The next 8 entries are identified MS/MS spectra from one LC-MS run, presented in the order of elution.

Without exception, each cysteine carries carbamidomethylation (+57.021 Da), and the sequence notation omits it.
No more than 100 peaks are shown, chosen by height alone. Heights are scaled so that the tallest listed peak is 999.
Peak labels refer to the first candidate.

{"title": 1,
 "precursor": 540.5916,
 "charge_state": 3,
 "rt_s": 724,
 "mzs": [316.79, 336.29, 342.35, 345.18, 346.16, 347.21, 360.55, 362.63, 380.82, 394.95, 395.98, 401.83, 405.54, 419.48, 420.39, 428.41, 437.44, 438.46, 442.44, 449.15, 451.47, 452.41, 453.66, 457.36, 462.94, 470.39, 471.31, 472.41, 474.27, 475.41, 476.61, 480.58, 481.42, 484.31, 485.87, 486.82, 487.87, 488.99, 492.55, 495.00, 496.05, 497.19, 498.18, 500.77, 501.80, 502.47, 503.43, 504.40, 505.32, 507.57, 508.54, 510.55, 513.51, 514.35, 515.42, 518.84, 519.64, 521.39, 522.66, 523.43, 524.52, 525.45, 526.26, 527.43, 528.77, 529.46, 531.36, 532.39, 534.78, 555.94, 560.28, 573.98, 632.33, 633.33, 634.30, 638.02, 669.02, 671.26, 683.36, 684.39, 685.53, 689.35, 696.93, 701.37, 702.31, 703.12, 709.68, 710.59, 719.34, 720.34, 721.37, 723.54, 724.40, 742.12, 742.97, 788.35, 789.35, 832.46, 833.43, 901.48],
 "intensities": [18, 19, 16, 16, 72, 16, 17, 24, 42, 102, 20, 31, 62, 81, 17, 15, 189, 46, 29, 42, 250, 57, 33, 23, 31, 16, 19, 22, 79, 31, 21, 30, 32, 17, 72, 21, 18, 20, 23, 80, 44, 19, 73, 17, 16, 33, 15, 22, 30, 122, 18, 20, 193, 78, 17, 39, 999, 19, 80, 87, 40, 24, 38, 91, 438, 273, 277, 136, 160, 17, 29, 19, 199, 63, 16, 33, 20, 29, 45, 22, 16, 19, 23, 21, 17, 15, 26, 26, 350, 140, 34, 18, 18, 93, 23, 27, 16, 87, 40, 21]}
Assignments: 346.16 y3 | 394.95 b6++ | 451.47 b7++ | 474.27 y4 | 475.41 y4 13C | 495.00 b8++ or y13+++ | 531.36 y5 | 534.78 parent-H2O+++ | 560.28 b4 | 632.33 y6 | 633.33 y6 13C | 671.26 b5-H2O | 719.34 y7 | 720.34 y7 13C | 742.12 y13++ | 788.35 b6 | 789.35 b6 13C | 832.46 y8 | 833.43 y8 13C | 901.48 b7
Best match: HM(+15.99)M(+15.99)KEVLSTGQGNR (99%)
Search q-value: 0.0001
Measured neutral mass: 1618.753 Da

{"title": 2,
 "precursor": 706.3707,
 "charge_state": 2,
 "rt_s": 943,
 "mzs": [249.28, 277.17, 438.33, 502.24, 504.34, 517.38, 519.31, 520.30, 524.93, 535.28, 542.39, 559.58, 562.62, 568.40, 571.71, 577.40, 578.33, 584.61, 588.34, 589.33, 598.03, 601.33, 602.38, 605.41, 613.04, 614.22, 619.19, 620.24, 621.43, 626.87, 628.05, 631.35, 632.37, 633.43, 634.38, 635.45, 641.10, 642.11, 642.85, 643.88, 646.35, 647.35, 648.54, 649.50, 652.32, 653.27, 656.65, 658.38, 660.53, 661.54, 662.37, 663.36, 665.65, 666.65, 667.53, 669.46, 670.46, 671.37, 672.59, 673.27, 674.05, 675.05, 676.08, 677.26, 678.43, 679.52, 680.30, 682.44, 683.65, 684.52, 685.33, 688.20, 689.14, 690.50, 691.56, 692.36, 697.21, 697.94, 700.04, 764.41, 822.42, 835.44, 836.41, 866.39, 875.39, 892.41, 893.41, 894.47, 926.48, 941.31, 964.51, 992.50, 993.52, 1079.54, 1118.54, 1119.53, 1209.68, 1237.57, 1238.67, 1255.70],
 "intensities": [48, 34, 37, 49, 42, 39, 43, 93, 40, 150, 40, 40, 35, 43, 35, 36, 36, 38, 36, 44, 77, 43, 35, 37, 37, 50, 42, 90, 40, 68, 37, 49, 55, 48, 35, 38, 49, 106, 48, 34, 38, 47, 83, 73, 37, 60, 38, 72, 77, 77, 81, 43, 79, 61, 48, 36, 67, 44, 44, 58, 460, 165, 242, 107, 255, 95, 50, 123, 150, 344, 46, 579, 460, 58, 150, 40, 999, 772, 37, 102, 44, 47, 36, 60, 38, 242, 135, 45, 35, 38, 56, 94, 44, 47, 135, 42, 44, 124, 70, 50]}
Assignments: 277.17 b2 | 519.31 y5 | 520.30 b4 | 577.40 b5 | 620.24 y6 | 621.43 y6 13C | 631.35 b6-NH3 | 697.21 parent-H2O++ | 764.41 y8 | 835.44 y9 | 892.41 y10 | 964.51 a10 | 992.50 b10 | 993.52 b10 13C | 1079.54 b11 | 1118.54 y12-NH3 | 1119.53 y12-NH3 13C | 1237.57 b13 | 1238.67 b13 13C
Best match: YLSRGASGTVSSAR (99%)
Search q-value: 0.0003
Measured neutral mass: 1410.727 Da

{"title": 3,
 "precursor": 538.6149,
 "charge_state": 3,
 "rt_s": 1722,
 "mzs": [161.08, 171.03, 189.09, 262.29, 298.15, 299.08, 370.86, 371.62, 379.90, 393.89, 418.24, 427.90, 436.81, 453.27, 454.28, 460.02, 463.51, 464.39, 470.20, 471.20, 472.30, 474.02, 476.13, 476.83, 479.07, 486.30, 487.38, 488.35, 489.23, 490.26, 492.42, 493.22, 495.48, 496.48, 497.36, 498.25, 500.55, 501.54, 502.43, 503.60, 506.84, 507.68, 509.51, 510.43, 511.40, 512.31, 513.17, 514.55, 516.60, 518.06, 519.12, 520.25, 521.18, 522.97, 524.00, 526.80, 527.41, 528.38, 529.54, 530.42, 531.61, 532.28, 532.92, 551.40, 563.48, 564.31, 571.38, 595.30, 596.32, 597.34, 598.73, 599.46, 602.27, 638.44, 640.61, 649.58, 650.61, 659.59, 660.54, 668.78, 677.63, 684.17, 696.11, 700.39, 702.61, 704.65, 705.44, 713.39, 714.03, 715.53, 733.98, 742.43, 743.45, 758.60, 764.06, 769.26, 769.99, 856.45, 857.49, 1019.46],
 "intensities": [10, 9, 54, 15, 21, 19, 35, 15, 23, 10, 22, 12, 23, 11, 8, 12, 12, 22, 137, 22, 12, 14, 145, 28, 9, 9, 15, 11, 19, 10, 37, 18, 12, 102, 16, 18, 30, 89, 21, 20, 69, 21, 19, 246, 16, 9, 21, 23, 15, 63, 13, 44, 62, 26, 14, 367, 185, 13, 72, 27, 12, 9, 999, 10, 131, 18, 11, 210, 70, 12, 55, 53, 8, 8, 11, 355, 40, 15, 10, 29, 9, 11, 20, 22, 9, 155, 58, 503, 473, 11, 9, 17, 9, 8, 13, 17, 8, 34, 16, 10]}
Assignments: 189.09 b2 | 298.15 y5++ | 379.90 b7++ | 418.24 b4 | 436.81 b8++ | 476.13 y12+++ | 501.54 b9-H2O++ | 506.84 y8++ | 510.43 b9++ | 532.92 parent-H2O+++ | 563.48 y9++ | 595.30 y5 | 596.32 y5 13C | 598.73 y10++ | 649.58 y11++ | 704.65 y12-H2O++ | 713.39 y12++ | 856.45 y7 | 857.49 y7 13C
Best match: STQTALRNFPYSTK (99%)
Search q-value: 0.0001
Measured neutral mass: 1612.823 Da

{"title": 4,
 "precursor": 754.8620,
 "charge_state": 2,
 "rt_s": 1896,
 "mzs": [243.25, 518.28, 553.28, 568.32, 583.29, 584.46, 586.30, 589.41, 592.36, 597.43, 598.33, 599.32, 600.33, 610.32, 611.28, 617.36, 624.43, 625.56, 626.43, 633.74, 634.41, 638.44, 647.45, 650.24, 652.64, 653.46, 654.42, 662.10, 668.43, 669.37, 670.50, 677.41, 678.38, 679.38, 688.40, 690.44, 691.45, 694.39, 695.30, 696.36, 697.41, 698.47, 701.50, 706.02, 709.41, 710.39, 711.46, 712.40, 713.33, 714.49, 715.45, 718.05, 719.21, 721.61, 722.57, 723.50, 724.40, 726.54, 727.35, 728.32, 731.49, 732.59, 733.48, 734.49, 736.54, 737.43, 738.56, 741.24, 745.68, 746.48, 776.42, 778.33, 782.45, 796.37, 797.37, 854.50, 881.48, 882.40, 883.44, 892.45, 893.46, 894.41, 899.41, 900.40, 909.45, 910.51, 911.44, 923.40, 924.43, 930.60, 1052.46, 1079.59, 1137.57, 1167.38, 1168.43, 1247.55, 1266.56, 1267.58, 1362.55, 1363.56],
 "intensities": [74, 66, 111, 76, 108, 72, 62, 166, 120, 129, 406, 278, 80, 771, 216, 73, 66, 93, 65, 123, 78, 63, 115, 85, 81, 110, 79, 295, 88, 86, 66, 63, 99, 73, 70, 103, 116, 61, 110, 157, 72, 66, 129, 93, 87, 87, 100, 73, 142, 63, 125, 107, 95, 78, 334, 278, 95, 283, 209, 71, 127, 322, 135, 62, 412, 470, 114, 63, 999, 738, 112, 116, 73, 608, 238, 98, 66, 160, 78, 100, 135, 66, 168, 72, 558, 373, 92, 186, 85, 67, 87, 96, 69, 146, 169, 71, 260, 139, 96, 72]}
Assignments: 553.28 y5 | 583.29 b6-NH3 | 597.43 y11++ | 610.32 y6 | 611.28 y6 13C | 662.10 y12++ | 695.30 b7-H2O | 696.36 b7-NH3 | 697.41 b7-NH3 13C | 713.33 b7 | 714.49 b7 13C | 726.54 y13++ | 745.68 parent-H2O++ | 778.33 y7-H2O | 796.37 y7 | 797.37 y7 13C | 881.48 b8-H2O | 882.40 b8-NH3 | 883.44 b8-NH3 13C | 892.45 y8-NH3 | 899.41 b8 | 900.40 b8 13C | 909.45 y8 | 910.51 y8 13C | 1079.59 y10 | 1168.43 b11 | 1362.55 b13 | 1363.56 b13 13C
Best match: GEENGLLWGPDGHK (99%)
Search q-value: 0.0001
Measured neutral mass: 1507.709 Da

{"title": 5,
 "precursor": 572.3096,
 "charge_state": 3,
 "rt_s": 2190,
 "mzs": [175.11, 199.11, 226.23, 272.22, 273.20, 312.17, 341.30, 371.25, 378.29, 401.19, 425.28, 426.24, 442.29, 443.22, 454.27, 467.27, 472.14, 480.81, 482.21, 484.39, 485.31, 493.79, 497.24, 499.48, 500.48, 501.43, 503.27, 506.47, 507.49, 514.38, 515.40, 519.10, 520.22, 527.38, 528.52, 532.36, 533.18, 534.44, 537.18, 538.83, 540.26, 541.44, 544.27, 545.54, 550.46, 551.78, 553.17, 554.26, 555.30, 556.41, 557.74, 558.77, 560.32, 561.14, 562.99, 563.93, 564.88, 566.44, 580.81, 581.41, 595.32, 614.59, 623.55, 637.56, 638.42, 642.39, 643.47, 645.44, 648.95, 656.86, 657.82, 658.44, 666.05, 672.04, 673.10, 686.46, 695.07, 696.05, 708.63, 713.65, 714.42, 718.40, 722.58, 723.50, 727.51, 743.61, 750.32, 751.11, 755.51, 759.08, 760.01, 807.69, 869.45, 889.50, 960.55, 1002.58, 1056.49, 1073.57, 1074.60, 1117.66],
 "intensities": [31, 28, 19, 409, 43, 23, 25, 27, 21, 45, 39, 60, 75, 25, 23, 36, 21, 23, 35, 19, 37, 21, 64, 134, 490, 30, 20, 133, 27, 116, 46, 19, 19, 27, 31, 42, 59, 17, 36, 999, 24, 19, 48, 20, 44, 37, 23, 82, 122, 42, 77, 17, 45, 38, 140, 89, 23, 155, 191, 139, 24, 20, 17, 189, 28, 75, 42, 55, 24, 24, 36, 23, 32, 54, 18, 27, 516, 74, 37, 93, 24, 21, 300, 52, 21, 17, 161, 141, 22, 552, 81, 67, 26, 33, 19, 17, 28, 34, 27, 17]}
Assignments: 175.11 y1 | 199.11 b2 | 272.22 y2 | 401.19 y3 | 499.48 y8++ | 506.47 y12+++ | 514.38 y4 | 515.40 y4 13C | 538.83 y13+++ | 555.30 b5 | 556.41 b5 13C | 566.44 parent-H2O+++ | 580.81 y9++ | 637.56 y10++ | 642.39 y5 | 695.07 y11++ | 713.65 b12-H2O++ | 718.40 b6 | 722.58 b12++ | 755.51 y6 | 759.08 y12++ | 960.55 b8 | 1073.57 b9 | 1074.60 b9 13C
Best match: TPQDIYNQLKIEPR (99%)
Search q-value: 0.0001
Measured neutral mass: 1713.907 Da

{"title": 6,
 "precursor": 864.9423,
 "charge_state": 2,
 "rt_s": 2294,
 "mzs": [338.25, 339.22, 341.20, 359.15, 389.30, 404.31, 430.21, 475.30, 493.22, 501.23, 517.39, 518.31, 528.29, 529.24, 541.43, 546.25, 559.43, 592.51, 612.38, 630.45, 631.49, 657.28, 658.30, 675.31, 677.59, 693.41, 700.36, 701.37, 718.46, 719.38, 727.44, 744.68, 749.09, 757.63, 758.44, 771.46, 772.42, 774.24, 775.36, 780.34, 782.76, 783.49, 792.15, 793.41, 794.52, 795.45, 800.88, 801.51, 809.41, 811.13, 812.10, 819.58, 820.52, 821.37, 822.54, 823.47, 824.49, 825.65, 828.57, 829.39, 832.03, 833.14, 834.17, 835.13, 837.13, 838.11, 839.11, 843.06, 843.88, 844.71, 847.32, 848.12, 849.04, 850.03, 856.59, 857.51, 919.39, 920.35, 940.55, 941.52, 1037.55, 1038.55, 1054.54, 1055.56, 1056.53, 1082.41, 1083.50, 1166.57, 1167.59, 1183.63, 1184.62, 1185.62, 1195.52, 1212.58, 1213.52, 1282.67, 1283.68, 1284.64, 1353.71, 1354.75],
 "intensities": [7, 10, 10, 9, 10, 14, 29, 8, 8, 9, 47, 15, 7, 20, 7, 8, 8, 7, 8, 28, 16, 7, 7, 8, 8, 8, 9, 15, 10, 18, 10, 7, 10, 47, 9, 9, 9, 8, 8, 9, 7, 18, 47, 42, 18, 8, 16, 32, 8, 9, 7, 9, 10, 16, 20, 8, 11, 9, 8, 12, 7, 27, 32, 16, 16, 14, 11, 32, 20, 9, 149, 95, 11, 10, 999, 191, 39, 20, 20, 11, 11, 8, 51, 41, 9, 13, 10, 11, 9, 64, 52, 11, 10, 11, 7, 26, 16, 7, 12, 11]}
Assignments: 430.21 b4-NH3 | 517.39 y4 | 518.31 y4 13C | 630.45 y5 | 757.63 y12++ | 793.41 y6 | 794.52 y6 13C | 919.39 b8-NH3 | 920.35 b8-NH3 13C | 940.55 y7 | 941.52 y7 13C | 1054.54 y8 | 1055.56 y8 13C | 1183.63 y9 | 1282.67 y10 | 1283.68 y10 13C
Best match: QSCAVENFYILTRK (99%)
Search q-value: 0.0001
Measured neutral mass: 1727.870 Da

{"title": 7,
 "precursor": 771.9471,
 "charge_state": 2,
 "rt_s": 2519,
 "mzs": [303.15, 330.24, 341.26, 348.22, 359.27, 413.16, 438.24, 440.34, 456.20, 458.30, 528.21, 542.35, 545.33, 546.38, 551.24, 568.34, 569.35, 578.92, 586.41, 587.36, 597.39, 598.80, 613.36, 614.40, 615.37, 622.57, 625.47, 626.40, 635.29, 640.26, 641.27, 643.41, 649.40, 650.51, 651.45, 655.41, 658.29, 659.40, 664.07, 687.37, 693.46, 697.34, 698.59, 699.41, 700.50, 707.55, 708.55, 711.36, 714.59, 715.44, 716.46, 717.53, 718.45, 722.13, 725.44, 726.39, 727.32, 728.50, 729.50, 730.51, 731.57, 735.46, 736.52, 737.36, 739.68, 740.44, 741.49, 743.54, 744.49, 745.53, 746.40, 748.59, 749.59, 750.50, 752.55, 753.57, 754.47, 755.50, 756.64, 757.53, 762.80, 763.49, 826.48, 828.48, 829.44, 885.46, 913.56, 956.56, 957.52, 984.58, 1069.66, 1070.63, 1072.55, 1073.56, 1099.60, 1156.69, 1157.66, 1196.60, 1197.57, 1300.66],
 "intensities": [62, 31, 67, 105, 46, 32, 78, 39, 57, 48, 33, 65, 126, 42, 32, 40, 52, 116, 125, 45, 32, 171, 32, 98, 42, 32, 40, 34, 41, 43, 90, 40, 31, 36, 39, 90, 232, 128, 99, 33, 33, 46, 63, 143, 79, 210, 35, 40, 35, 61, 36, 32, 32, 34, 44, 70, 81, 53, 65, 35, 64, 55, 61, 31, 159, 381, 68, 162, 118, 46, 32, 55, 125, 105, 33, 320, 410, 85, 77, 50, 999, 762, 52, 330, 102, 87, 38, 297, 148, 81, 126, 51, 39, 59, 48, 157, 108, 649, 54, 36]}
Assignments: 341.26 y3-H2O | 440.34 y4-H2O | 456.20 b5-H2O | 458.30 y4 | 568.34 y5-H2O | 578.92 y10++ | 586.41 y5 | 664.07 y12++ | 687.37 a7 | 697.34 b7-H2O | 699.41 y6 | 700.50 y6 13C | 707.55 y13++ | 715.44 b7 | 716.46 b7 13C | 762.80 parent-H2O++ | 826.48 b8-H2O | 828.48 y7 | 829.44 y7 13C | 956.56 y8 | 957.52 b9 | 1069.66 y9 | 1070.63 y9 13C | 1156.69 y10 | 1157.66 y10 13C
Best match: ESGISLKEIQVLAR (99%)
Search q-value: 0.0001
Measured neutral mass: 1541.880 Da

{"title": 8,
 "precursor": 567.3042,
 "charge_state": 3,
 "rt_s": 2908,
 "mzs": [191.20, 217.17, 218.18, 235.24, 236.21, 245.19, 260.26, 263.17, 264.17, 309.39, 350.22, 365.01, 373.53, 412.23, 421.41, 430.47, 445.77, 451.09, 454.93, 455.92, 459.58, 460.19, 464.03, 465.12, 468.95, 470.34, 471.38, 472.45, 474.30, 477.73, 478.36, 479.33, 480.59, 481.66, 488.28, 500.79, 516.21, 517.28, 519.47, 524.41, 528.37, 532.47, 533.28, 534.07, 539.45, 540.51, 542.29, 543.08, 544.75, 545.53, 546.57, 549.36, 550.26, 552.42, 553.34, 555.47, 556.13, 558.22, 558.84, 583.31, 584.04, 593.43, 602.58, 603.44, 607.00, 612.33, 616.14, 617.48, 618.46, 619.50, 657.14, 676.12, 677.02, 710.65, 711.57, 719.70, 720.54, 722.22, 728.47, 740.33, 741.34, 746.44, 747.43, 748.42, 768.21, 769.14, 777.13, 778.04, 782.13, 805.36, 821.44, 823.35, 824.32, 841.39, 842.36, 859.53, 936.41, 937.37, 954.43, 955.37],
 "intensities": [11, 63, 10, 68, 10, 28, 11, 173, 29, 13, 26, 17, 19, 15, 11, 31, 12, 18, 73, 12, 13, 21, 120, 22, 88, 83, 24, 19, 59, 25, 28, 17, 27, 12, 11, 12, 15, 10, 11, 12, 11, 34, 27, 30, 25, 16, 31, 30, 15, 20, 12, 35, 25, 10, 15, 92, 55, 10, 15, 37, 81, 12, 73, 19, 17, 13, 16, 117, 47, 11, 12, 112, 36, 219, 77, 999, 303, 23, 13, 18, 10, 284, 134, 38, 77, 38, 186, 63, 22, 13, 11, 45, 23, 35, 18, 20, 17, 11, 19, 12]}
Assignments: 245.19 b2-H2O | 263.17 b2 | 350.22 b3 | 430.47 y7++ | 468.95 b8-H2O++ | 470.34 y4 | 471.38 y4 13C | 477.73 b8++ | 542.29 b9++ | 602.58 y10++ | 617.48 y5 | 618.46 y5 13C | 676.12 y11++ | 710.65 y12-H2O++ | 719.70 y12++ | 746.44 y6 | 747.43 y6 13C | 777.13 y13++ | 841.39 b7 | 842.36 b7 13C | 859.53 y7
Best match: FDSFDKTIEFPILK (99%)
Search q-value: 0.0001
Measured neutral mass: 1698.891 Da

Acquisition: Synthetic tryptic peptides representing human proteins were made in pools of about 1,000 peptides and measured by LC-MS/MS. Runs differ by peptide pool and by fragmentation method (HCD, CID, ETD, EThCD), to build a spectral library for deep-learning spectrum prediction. The sample: run type: standard; material: synthetic tryptic peptide pool. Tandem mass spectra were obtained on Orbitrap Fusion ETD by means of CID fragmentation. Expect fragment mass errors of up to 0.5 m/z. These are synthetic peptides, not a digest.